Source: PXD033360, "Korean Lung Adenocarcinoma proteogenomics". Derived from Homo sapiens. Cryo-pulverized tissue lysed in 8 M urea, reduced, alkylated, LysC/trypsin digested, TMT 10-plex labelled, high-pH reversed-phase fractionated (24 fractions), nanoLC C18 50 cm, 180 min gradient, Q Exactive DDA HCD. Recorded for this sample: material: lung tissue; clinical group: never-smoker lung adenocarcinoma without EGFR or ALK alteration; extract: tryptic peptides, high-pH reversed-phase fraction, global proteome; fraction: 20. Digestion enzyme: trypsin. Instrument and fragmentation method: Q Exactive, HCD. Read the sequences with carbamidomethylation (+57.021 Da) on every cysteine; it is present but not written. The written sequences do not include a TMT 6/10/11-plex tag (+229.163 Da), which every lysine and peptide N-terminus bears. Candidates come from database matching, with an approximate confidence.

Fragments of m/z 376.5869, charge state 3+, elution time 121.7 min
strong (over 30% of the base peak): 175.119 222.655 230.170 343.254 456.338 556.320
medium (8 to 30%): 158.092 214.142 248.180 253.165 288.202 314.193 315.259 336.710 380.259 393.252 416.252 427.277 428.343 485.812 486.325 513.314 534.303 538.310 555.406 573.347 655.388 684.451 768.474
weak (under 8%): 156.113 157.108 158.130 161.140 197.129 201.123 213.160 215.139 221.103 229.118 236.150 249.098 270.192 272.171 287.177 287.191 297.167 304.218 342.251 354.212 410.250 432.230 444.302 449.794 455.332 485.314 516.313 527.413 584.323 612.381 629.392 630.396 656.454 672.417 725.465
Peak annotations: y3²⁺ 222.655 | b1 343.254 | b2 456.338 | y1 175.119 | cleaved tag 230.170 | y4-NH3 556.320 | b3 555.406 | a1 315.259 | y3-NH3 427.277 | b4 684.451 | y5-NH3 655.388 | y2-NH3 314.193 | a2 428.343 | y6²⁺ 393.252 | y6-NH3 768.474 | y1-NH3 158.092 | y5²⁺ 336.710 | y3-NH3²⁺ 214.142 | y4 573.347 | y3 444.302 | y4²⁺ 287.177 | a4 656.454 | y1-H2O 157.108 | internal-LR 270.192 | y5 672.417 | internal-IV 213.160 | a3 527.413 | internal-VE 229.118 | internal-VE-CO 201.123
Candidate: LIVELRR
Confidence: 99%
Competing matches: none in contention
Modifications: only the fixed ones
Monoisotopic mass: 1126.7389 Da
Precursor mass error: -0.0 ppm
Share of listed intensity explained: 71%
Cleavages seen: 5 of 6
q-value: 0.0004
From protein: Sigma non-opioid intracellular receptor 1 (SIGMAR1, Q99720)
Protein positions: 61-67
Species: Homo sapiens